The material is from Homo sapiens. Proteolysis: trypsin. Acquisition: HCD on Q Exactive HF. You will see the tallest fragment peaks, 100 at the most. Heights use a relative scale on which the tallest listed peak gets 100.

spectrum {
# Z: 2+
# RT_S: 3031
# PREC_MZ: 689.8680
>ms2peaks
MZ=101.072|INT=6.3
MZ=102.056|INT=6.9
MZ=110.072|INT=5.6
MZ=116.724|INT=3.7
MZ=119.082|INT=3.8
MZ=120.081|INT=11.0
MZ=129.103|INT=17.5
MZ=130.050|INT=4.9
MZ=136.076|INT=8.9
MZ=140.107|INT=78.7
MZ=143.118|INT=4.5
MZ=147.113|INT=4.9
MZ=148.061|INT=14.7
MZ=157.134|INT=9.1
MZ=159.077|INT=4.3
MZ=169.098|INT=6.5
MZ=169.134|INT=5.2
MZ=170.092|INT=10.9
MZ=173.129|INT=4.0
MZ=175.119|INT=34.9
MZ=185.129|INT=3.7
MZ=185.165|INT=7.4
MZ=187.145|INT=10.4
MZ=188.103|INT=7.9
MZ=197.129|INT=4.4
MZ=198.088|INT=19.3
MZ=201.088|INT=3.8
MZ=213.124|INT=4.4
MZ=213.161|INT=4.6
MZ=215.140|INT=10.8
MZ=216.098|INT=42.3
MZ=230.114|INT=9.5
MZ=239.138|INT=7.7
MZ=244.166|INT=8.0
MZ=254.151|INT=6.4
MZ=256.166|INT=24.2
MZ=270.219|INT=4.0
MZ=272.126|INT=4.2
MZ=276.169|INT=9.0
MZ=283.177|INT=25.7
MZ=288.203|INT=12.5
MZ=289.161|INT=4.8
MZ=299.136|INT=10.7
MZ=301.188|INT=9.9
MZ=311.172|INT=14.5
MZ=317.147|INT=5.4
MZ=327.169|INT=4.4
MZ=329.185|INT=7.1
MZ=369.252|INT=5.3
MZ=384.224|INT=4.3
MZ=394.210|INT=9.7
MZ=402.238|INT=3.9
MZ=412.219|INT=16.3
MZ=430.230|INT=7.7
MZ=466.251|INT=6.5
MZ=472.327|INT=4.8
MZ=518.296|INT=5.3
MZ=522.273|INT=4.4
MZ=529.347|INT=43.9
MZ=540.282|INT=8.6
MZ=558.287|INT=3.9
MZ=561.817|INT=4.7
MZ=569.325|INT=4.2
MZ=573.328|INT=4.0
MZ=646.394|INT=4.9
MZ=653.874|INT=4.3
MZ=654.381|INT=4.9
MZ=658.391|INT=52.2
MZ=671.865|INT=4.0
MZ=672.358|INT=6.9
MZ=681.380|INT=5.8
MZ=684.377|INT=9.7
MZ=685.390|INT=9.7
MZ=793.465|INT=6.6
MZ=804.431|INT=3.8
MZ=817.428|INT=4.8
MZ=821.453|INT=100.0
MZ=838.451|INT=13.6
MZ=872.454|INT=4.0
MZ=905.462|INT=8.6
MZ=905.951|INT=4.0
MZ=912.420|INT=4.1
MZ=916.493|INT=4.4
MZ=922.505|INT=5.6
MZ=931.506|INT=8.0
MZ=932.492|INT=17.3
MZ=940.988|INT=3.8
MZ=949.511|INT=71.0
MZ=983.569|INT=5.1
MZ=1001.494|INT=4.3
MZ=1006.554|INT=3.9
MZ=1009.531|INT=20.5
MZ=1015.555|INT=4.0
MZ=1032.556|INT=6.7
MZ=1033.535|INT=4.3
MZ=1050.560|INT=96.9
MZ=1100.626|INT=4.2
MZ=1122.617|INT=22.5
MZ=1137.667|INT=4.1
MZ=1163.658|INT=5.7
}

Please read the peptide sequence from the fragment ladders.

Neutral precursor mass: 1377.721 Da, from m/z 689.8680 at charge 2+.

y-ion series, C-terminus onward, starting at 19.018 (water plus a proton):
y1 175.119: +156.101 = R
y2 288.203: +113.084 = L/I
y 472.327: +184.124 = a gap that could be A + L/I
y 529.347: +57.020 = G
y 658.391: +129.044 = E
y 821.453: +163.062 = Y
y 949.511: +128.058 = Q
y 1050.560: +101.049 = T
From the last y ion to the whole peptide (MH+): 328.17 = a gap of unknown composition

b series, read from the N-terminus, beginning at a proton (1.007):
b 216.098: +215.091 = a gap that could be N + T, or Q + S
b 329.185: +113.087 = L/I
b 430.230: +101.045 = T
b 558.287: +128.057 = Q

Partial sequence: {215.091}LTQYEG{184.124}LR. Each L may be isoleucine.

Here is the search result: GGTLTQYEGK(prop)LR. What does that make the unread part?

215.091 Da is GGT, whose residues add up to 215.091.
184.124 Da is K(prop), whose residues add up to 184.121.
Its calculated mass is 1377.725 Da, and the precursor gives 1377.721.

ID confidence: fairly high
Identified fragments: 175.119: y1 | 288.203: y2 | 472.327: y3 | 529.347: y4 | 658.391: y5 | 821.453: y6 | 949.511: y7 | 1050.560: y8 | 216.098: b3 | 329.185: b4 | 430.230: b5 | 558.287: b6 | 804.431: y6-17 | 931.506: y7-18 | 932.492: y7-17 | 466.251: y7-18^2+ | 1032.556: y8-18 | 1033.535: y8-17 | 198.088: b3-18 | 311.172: b4-18 | 412.219: b5-18 | 540.282: b6-18 | 188.103: a3 | 301.188: a4 | 402.238: a5 | 159.077: internal GT | 187.145: internal TL-28 | 197.129: internal TL-18 | 215.140: internal TL | 230.114: internal TQ | 101.072: imm(Q) | 102.056: imm(E) | 136.076: imm(Y)